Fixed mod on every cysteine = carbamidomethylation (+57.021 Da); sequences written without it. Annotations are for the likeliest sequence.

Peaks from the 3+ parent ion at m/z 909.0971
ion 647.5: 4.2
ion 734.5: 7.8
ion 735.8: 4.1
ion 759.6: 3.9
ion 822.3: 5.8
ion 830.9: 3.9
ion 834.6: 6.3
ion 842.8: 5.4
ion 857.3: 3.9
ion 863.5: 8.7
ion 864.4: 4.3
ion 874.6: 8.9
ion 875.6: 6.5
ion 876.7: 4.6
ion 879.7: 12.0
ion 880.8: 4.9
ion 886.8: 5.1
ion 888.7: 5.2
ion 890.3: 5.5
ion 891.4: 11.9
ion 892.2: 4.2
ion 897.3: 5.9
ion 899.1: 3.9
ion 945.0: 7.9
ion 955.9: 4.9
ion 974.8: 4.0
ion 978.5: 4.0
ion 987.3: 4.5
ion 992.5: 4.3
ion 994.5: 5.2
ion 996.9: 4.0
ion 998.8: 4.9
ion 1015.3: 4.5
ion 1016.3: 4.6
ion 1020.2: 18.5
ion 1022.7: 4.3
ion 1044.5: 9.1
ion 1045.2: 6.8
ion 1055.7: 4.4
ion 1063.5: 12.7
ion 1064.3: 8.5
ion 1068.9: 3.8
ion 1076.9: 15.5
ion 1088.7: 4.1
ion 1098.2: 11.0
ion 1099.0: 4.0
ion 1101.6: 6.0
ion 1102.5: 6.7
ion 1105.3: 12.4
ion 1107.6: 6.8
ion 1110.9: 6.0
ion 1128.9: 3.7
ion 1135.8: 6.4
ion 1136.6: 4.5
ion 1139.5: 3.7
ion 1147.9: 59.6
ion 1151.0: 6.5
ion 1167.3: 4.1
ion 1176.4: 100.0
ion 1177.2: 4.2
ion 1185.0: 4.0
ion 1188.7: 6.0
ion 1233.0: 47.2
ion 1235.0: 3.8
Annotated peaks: {"y6": 647.5, "y7": 734.5, "y8": 863.5, "y9": 994.5, "y10": 1107.6, "y18^2": 1020.2, "y19^2": 1063.5, "y21^2": 1147.9, "y22^2": 1176.4, "y23^2": 1233.0, "y8+i": 864.4}
Call: CTIGPASESIEMLTKLMESGMNVAR (0.99)
PTMs: only the fixed ones
Mass error: -9.5 ppm
Explained intensity: 47%
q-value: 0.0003
Species: Bacillus subtilis
Specificity: one end was not made by the enzyme
Order not fixed by the main ion series: C1-T2, P5-A6, E8-K15, G20-R25

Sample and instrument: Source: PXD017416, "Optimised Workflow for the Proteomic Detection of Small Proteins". The sample was taken from Bacillus subtilis subsp. subtilis str. 168. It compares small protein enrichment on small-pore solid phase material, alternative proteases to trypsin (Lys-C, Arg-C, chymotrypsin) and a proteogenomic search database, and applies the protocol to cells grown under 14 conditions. Digested with trypsin. Note that fragmentation was by CID. Fragment m/z values are accurate only to about 0.5.